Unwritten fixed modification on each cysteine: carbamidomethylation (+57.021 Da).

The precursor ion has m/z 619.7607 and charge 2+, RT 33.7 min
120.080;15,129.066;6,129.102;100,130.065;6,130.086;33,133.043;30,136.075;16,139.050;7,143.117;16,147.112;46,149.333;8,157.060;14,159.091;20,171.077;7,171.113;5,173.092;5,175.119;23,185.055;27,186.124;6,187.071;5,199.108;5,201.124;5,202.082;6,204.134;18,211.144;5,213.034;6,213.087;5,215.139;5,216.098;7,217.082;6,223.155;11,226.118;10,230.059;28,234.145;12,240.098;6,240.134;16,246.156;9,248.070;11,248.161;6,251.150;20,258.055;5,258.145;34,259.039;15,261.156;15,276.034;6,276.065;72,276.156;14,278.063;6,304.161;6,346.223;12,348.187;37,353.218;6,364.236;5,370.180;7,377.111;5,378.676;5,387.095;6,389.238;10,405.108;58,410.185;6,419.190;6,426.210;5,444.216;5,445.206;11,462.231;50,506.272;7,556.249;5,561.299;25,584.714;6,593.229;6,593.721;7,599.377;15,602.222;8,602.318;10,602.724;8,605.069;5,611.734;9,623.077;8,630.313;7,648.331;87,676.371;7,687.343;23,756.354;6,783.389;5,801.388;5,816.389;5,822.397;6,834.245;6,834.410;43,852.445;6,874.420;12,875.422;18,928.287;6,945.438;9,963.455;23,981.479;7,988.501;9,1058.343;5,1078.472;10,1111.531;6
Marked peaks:
- 129.10: y1-18
- 130.09: y1-17
- 133.04: a1
- 147.11: y1
- 159.09: Imm-W
- 186.12: y2-18
- 202.08: internal NS
- 204.13: y2
- 248.07: a2
- 258.06: b2-18
- 261.16: y3
- 276.07: b2
- 348.19: y4
- 377.11: a3
- 387.10: b3-18
- 405.11: b3
- 444.22: y5-18
- 445.21: y5-17
- 462.23: y5
- 561.30: y6
- 648.33: y7
- 834.41: y8
- 945.44: y9-18
- 963.46: y9
- 1078.47: y10
Call: CDEWSVNSGGK - 0.99
Mass error: +2.8 ppm | Matched intensity: 51% | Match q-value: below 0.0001 | Protein: Serotransferrin (LOC113916747, A0A6J2CBT6) | Precursor neutral mass: 1237.507 Da

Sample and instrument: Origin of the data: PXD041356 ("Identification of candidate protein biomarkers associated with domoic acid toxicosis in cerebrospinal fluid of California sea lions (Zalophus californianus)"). The sample was sourced from Zalophus californianus. Proteomics of cerebrospinal fluid from stranded California sea lions to find candidate biomarkers of domoic acid toxicosis. Animals were grouped as acute toxicosis (n=8), chronic toxicosis (n=19) or no toxicosis (n=13), with 40 post-mortem CSF samples analysed label-free. Conditions of this sample: material: cerebrospinal fluid; setting: stranded animals in rehabilitation, collected post-mortem. Protease for the digest: trypsin. Acquired on Orbitrap Fusion Lumos.